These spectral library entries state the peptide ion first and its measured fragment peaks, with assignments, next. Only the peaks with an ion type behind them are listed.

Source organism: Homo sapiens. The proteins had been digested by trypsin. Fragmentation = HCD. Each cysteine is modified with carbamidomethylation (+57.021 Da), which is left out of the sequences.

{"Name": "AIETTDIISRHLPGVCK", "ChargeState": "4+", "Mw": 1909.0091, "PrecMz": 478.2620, "mz_values": [110.0720,129.1029,130.0870,147.1134,157.1342,185.1293,199.1812,227.1763,280.6476,307.1445,527.2848,560.2881,583.8292,640.3738,697.8854,698.3859,748.4080], "intensity_values": [11,20,11,15,100,24,22,23,17,24,16,54,21,11,13,13,16], "assignment": ["immonium H","y1-H2O","y1-NH3","y1","a2","b2","internal II-CO","internal II","y5++","y2","y9++","y5","y10++","y11++","y12++","y12++ isotope","y13++"]}
Confidence: high

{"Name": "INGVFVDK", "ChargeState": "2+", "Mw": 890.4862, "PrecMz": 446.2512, "mz_values": [120.0809,129.1023,130.0863,147.1128,172.0717,200.1391,211.1077,215.1029,219.1493,228.1343,244.1291,247.1443,262.1398,271.1401,285.1559,304.1657,361.2082,362.1714,418.2085,508.2766,607.3450,664.3670,761.3841,778.4105], "intensity_values": [77,30,16,38,23,12,20,7,26,19,11,20,100,76,13,43,55,22,25,85,7,50,35,61], "assignment": ["immonium F","y1-H2O","y1-NH3","y1","internal NG","a2","b2-NH3","internal VD","internal VF-CO","b2","y2-H2O","internal VF","y2","internal NGV","b3","internal GVF","y3","internal FVD","internal NGVF","y4","y5","y6","y7-NH3","y7"]}
Confidence: high

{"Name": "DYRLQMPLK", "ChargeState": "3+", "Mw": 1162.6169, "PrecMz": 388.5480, "mz_values": [101.0716,104.0535,129.1029,130.0869,136.0763,147.1134,179.1292,183.1499,211.1449,242.1502,251.1036,260.1979,357.2504,435.2012,443.2740,488.2934,529.2962,548.2845,676.3436], "intensity_values": [16,37,77,65,30,100,20,40,22,9,42,38,56,29,16,16,10,12,34], "assignment": ["immonium Q","immonium M","y1-H2O","y1-NH3","immonium Y","y1","y3++","internal PL-CO","internal PL","internal LQ","a2","y2","y3","b3","y7++","y4","internal RLQM","b4","b5"]}
Confidence: high

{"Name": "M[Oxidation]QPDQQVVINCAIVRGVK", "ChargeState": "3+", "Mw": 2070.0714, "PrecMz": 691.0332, "mz_values": [101.0717,129.1027,130.0868,147.1133,212.1033,228.1350,259.0758,276.1023,341.1467,469.2068,568.2726,599.3340,599.6716,614.8652,667.3397,669.7046,728.4321,742.4977,744.2988,792.4583,792.9642,889.9931,898.4999,902.5259,1016.5710,1129.6553,1228.7220], "intensity_values": [16,11,7,18,17,7,12,41,14,15,13,12,15,8,11,9,7,7,9,11,15,8,100,10,26,17,15], "assignment": ["immonium Q","y1-H2O","y1-NH3","y1","b2-CH4SO","internal QV","b2-NH3","b2","internal QPD","internal QPDQ","internal PDQQV","y16+++","y16+++ isotope","y11++","internal PDQQVV","p-CH4SO+++","y13++","y7","b6","y14++","y14++ isotope","y16-NH3++","y16++","y8","y9","y10","y11"]}
Confidence: high

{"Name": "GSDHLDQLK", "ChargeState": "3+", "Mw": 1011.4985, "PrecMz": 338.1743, "mz_values": [110.0724,117.0667,129.1030,130.0871,145.0614,147.1137,225.0988,253.0951,319.1690,322.1159,340.1262,357.1775,377.2170,379.1367,425.7270,426.2241,434.7325,469.2397,478.2492,481.2065,503.2842,616.3689], "intensity_values": [32,37,57,45,11,49,46,14,13,11,18,30,90,13,61,87,95,11,38,12,45,100], "assignment": ["immonium H","a2","y1-H2O","y1-NH3","b2","y1","internal DH-CO","internal DH","y8+++","internal SDH-H2O","internal SDH","internal LDQ","y6++","b4-H2O","y7-H2O++","y7-NH3++","y7++","y8-H2O++","y8++","internal DHLD","y4","y5"]}
Confidence: high